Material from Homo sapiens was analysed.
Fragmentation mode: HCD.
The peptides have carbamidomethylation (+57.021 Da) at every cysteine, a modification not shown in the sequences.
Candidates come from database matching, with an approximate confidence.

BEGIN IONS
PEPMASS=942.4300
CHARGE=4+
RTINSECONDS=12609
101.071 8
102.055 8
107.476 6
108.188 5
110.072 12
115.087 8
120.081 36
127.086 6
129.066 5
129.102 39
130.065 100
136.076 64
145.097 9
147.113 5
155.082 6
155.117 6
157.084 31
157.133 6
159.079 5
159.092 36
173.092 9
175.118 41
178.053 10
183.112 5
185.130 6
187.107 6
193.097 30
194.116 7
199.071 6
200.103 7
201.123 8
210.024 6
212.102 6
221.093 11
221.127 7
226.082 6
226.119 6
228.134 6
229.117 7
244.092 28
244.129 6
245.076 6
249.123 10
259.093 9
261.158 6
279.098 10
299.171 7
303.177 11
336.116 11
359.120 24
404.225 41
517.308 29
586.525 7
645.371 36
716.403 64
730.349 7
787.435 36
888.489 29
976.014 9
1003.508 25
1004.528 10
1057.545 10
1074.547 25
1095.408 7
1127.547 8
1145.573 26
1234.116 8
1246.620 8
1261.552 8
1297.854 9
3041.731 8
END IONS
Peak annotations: {"y1": 175.118, "y2": 303.177, "y3": 404.225, "y4": 517.308, "y5": 645.371, "y6": 716.403, "y7": 787.435, "y8": 888.489, "y9": 1003.508, "y10": 1074.547, "y11": 1145.573, "y12": 1246.620, "b2": 221.093, "b3": 336.116, "y10-NH3": 1057.545, "a2": 193.097, "internal TA-CO": 145.097, "internal TA-H2O": 155.082, "internal IA-CO": 157.133, "internal TA": 173.092, "internal LS-H2O": 183.112, "internal IA": 185.130, "internal AQ": 200.103, "internal LS": 201.123, "internal LN[Deamidated]": 229.117, "internal DQ": 244.092, "internal KD": 244.129, "internal N[Deamidated]E": 245.076, "internal YD": 279.098, "internal DQD": 359.120, "imm Q": 101.071, "imm E": 102.055, "imm Y": 136.076, "imm W": 159.092}
Peptide call: GYDQDAYDGKDYIALN[Deamidated]EDLSSWTAADTAAQITQR, possible; else GYDQ[Deamidated]DAYDGKDYIALNEDLSSWTAADTAAQITQR, unlikely; else GYDQDAYDGKDYIALNEDLSSWTAADTAAQITQR at M+1, unlikely
Measured neutral mass: 3765.691 Da